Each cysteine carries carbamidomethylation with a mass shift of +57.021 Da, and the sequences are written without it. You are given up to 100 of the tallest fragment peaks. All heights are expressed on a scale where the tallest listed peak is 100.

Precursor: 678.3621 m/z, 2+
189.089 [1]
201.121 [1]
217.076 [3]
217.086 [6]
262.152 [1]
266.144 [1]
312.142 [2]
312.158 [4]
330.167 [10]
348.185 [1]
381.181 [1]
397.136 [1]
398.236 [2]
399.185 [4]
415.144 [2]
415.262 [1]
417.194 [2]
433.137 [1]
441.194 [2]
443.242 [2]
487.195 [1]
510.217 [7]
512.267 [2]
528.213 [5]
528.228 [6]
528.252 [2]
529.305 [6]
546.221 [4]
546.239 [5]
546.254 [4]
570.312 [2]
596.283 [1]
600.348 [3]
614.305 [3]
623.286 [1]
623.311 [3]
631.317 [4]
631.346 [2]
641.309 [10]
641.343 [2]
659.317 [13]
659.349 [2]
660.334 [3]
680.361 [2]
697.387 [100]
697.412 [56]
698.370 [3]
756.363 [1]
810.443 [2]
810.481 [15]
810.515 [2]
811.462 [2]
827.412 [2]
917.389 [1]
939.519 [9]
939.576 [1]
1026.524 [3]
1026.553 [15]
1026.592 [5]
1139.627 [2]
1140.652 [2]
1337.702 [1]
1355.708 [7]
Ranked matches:
1. SELSELPAPAVSR (0.99)
Modifications: none | Formula: C58H98N16O21 | Theoretical neutral mass: 1354.7092 Da | Error: +0.3 ppm | Source protein: Tetraspanin (D915_007316, A0A4E0R6E4) | Residues: 243-255 | Species: Fasciola hepatica
Ion assignments: 189.089 is a2; 201.121 is internal-LS; 217.086 is b2; 262.152 is y2; 312.158 is b3-18; 330.167 is b3; 399.185 is b4-18; 417.194 is b4; 528.228 is b5-18; 529.305 is y5; 546.239 is b5; 600.348 is y6; 641.309 is b6-18; 659.317 is b6; 680.361 is y7-17; 697.412 is y7; 756.363 is b7; 810.481 is y8; 827.412 is b8; 939.519 is y9; 1026.553 is y10; 1139.627 is y11; 1355.708 is p

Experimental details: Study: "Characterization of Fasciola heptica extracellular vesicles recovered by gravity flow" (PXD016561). Source species: Fasciola hepatica. Protease for the digest: trypsin.